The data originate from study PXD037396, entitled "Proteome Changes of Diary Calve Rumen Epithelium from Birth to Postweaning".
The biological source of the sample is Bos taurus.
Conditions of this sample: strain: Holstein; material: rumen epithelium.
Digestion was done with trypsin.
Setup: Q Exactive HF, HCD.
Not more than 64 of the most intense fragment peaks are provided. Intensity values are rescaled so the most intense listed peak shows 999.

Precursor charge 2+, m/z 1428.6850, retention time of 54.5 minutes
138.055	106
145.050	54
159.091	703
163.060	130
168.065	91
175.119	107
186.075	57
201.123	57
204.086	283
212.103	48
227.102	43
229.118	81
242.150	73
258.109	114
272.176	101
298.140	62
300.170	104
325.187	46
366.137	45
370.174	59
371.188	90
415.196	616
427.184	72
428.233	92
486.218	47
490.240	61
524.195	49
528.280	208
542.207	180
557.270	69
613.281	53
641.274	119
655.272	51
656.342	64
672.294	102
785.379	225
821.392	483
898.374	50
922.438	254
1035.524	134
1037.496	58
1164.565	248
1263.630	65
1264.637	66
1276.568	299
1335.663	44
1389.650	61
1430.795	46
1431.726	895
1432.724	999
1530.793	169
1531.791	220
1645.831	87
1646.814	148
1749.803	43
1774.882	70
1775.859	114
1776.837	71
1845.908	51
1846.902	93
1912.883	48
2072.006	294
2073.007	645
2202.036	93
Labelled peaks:
175.12: y1 +R
490.24: y3 +WE
821.39: y6 +PSF
922.44: y7 +T
1035.52: y8 +I
1164.57: y9 +E
1263.63: y10 +V
1431.73: y12 +PA
1530.79: y13 +V
1645.83: y14 +D
1845.91: y16 +AE
2072.01: y18 +PE
229.12: b2 +DI
415.20: b3 +W
528.28: b4 +I
656.34: b5 +Q
785.38: b6 +E
201.12: a2
227.10: internal EP
242.15: internal IQ
258.11: internal QE
272.18: internal IW-CO
298.14: internal PEA
300.17: internal IW
427.18: internal EPEA
542.21: internal PEAED
557.27: internal WIQE
641.27: internal PEAEDV
159.09: W immonium
1264.64: y10 isotope
1432.72: y12 isotope
1531.79: y13 isotope
1846.90: y16 isotope
2073.01: y18 isotope
Top hit: DIWIQEPEAEDVPAVEITPSFWER
Confidence in the match: 0.99
Alternatives: none
Mods: none
Elemental formula: C131H190N30O42
Precursor error: -3.5 ppm
Bonds covered: 16 of 23
Source protein: Amine oxidase [flavin-containing] A (MAOA, P21398)
Location: 470-493
Neutral mass: 2855.355 Da